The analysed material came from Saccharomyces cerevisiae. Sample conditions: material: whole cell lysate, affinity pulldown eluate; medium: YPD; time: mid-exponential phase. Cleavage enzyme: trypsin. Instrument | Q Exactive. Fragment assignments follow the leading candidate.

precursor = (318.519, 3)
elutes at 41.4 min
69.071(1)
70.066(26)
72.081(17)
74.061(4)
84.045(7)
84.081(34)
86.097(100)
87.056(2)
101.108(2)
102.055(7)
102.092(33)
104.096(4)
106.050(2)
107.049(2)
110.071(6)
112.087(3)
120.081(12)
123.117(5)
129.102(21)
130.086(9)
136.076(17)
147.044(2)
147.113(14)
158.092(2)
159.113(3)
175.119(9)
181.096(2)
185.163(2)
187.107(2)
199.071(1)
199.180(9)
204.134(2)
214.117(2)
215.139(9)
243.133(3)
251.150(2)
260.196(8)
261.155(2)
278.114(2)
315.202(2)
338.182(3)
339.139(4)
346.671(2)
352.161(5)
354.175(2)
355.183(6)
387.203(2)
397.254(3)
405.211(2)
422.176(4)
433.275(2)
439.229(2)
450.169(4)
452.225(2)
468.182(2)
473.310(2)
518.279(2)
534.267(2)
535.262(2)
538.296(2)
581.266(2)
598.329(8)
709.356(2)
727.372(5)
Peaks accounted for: y1 +K at 147.113, y1 2+ at 74.061, y2 +L at 260.196, y3 +H at 397.254, y5 +SN at 598.329, y6 +E at 727.372, y1-H2O at 129.102, y1-NH3 at 130.086, y6-H2O at 709.356, y6-H2O 2+ at 355.183, a2 at 199.180, int. SNH at 339.139, int. SNHL at 452.225, int. ESNH at 468.182, imm E-H2O at 84.045, imm K-NH3 at 84.081, imm L/I at 86.097, imm N at 87.056, imm K at 101.108, imm E at 102.055, imm H at 110.071
Best hit: LLESNHLK, probability 99%
PTMs: none
Formula: C42H72N12O13
Monoisotopic mass: 952.5342 Da
Explained intensity: 55%
Backbone bonds with an ion: 5 of 7
Protein match: E3 ubiquitin-protein ligase TOM1 (TOM1, Q03280)
Residues: 1781-1788
Species: Saccharomyces cerevisiae
Observed mass: 952.535 Da
Order not fixed by the main ion series: S4-N5